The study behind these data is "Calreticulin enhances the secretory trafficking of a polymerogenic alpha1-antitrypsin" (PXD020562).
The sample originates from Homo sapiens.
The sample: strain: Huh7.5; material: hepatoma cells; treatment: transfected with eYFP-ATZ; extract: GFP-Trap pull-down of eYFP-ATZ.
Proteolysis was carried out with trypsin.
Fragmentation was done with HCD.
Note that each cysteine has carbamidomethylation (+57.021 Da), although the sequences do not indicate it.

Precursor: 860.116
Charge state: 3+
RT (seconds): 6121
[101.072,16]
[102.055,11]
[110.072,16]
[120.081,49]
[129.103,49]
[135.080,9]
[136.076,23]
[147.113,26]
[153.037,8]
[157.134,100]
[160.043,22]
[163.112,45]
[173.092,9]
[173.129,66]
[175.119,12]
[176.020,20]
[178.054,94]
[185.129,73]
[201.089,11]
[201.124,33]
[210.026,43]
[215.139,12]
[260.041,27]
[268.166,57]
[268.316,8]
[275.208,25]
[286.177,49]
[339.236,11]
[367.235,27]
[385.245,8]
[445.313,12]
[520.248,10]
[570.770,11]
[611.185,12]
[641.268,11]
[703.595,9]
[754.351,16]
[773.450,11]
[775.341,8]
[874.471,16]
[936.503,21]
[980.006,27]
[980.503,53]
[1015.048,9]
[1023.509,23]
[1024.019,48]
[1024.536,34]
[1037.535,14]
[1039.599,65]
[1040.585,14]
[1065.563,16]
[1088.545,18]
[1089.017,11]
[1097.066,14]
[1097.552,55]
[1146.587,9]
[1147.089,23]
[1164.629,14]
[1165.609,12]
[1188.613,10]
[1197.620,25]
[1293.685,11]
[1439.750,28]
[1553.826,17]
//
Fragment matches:
- 147.113: y1
- 275.208: y2
- 445.313: y4
- 773.450: y7
- 936.503: y8
- 1065.563: y9
- 1164.629: y10
- 1293.685: y11
- 1553.826: y13
- 874.471: y15++
- 980.503: y17++
- 1024.019: y18++
- 1097.552: y19++
- 1147.089: y20++
- 1197.620: y21++
- 185.129: b2
- 286.177: b3
- 385.245: b4
- 129.103: y1-H2O
- 1088.545: y19-H2O++
- 1089.017: y19-NH3++
- 1188.613: y21-H2O++
- 268.166: b3-H2O
- 367.235: b4-H2O
- 157.134: a2
- 173.092: internal EA-CO
- 173.129: internal TV-CO
- 201.089: internal EA
- 201.124: internal TV
- 215.139: internal IT
- 101.072: imm(Q)
- 102.055: imm(E)
- 110.072: imm(H)
- 120.081: imm(F)
- 136.076: imm(Y)
Candidate: AITVFSPDGHLFQ[+0.9840]VEYAQEAVKK
Confidence: likely
Lower-ranked matches: AITVFSPDGHLFQVEYAQEAVKK with an M+1 precursor, long shot
The extra dalton could be deamidation or an isotope peak.
Neutral mass: 2577.326 Da